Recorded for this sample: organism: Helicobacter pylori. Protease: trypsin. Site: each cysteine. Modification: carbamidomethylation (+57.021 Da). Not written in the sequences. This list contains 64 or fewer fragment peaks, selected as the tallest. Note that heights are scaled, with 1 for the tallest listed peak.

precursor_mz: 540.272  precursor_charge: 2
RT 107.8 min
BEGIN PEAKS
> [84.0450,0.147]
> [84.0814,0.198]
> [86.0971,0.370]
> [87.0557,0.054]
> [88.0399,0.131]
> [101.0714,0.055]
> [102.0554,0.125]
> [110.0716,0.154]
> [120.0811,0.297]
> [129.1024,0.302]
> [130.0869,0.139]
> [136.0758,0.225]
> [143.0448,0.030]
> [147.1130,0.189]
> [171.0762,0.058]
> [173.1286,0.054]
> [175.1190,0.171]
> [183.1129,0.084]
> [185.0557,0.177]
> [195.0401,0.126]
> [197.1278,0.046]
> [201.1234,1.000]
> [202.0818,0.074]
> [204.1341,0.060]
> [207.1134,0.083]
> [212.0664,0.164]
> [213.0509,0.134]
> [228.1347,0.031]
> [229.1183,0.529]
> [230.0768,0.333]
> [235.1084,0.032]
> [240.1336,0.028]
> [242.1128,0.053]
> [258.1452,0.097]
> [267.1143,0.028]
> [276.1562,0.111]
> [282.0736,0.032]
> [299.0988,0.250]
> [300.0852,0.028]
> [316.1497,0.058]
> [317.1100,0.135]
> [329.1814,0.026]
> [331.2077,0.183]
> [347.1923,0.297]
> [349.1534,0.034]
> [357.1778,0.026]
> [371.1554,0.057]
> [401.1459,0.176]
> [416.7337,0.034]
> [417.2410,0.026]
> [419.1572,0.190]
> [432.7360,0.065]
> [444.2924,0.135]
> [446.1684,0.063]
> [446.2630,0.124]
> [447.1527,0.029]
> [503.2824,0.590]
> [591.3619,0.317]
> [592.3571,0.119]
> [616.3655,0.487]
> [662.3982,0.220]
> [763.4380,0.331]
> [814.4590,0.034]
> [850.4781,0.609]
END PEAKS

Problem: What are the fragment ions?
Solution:
  147.1130 y1 +K
  276.1562 y2 +E
  347.1923 y3 +A
  446.2630 y4 +V
  503.2824 y5 +G
  616.3655 y6 +L
  763.4380 y7 +F
  850.4781 y8 +S
  230.0768 b2 +DN
  317.1100 b3 +S
  129.1024 y1-H2O
  130.0869 y1-NH3
  258.1452 y2-H2O
  329.1814 y3-H2O
  416.7337 y8-H2O 2+
  212.0664 b2-H2O
  213.0509 b2-NH3
  299.0988 b3-H2O
  300.0852 b3-NH3
  446.1684 b4-H2O
  447.1527 b4-NH3
  88.0399 a1
  202.0818 a2
  207.1134 int(SF-CO)
  228.1347 int(GVA)
  235.1084 int(SF)
  349.1534 int(NSF)
  357.1778 int(GVAE)
  84.0450 imm(E-H2O)
  84.0814 imm(K-NH3)
  86.0971 imm(L/I)
  87.0557 imm(N)
  102.0554 imm(E)
  120.0811 imm(F)

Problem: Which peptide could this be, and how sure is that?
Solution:
  DNSFLGVAEK, secure

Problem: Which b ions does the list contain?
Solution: b2 and b3.

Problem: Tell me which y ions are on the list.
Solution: y1, y2, y3, y4, y5, y6, y7 and y8.